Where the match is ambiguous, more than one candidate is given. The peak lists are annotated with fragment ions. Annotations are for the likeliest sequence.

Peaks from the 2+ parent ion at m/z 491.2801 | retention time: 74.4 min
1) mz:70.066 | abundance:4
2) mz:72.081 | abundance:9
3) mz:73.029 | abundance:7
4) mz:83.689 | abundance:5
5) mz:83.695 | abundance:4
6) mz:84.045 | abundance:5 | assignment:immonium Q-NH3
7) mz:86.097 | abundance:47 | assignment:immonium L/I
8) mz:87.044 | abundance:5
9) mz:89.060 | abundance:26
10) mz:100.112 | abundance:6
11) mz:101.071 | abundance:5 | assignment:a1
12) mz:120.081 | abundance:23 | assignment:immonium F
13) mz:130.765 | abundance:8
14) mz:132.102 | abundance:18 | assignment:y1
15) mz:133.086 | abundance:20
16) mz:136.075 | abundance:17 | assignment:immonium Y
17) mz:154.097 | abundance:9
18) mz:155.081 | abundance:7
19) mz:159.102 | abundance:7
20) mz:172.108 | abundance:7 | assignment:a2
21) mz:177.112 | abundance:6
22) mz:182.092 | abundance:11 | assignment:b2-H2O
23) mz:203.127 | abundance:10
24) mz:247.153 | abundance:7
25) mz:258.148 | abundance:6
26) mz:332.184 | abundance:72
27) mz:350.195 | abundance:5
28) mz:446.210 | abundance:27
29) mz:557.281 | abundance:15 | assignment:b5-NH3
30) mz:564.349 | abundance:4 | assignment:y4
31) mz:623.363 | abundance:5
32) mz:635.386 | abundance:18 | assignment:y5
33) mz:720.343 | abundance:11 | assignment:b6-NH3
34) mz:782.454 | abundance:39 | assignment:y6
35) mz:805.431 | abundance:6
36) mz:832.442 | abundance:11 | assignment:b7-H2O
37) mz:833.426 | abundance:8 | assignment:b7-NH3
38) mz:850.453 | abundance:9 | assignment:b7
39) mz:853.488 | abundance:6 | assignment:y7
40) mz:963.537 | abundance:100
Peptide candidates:
1. QAFARYLL	almost certain, 99%
Calculated monoisotopic mass: 980.5444 Da
Matched intensity: 41%
Bonds covered: 5 of 7
Protein match: Interferon regulatory factor 9 (IRF9, Q00978)
Organism: Homo sapiens
Residues the ladder does not order: R5-L7

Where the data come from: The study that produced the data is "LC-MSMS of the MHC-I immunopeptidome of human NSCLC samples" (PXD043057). The sample material stems from Homo sapiens. No protease was used to prepare these peptides. Instrument for these spectra: orbitrap.